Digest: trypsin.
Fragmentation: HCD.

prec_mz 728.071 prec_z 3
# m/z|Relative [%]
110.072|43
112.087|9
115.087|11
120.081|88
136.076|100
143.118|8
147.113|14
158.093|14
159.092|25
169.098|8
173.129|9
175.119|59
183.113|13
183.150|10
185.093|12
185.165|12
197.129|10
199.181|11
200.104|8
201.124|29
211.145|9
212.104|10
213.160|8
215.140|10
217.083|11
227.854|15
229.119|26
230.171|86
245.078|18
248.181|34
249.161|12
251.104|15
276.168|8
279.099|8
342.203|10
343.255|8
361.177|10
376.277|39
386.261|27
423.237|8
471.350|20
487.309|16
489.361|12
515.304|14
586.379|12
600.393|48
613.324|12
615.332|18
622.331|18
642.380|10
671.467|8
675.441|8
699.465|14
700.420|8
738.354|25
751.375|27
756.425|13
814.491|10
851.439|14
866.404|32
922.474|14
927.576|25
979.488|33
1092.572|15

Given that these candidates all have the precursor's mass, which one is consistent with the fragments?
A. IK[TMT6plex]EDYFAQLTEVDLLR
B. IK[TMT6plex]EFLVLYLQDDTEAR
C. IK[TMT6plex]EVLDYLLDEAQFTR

Choice C, IK[TMT6plex]EVLDYLLDEAQFTR.

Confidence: 99%
Fragment annotation: 175.119 is y_1, 276.168 is y_2, 423.237 is y_3, 622.331 is y_5, 751.375 is y_6, 866.404 is y_7, 979.488 is y_8, 1092.572 is y_9, 471.350 is b_2, 600.393 is b_3, 699.465 is b_4, 927.576 is b_6, 158.093 is y_1-17, 671.467 is a_4, 342.203 is int EVL, 586.379 is int K[TMT6plex]EV, 112.087 is immonium R-17, 120.081 is immonium F, 136.076 is immonium Y, 230.171 is intact tag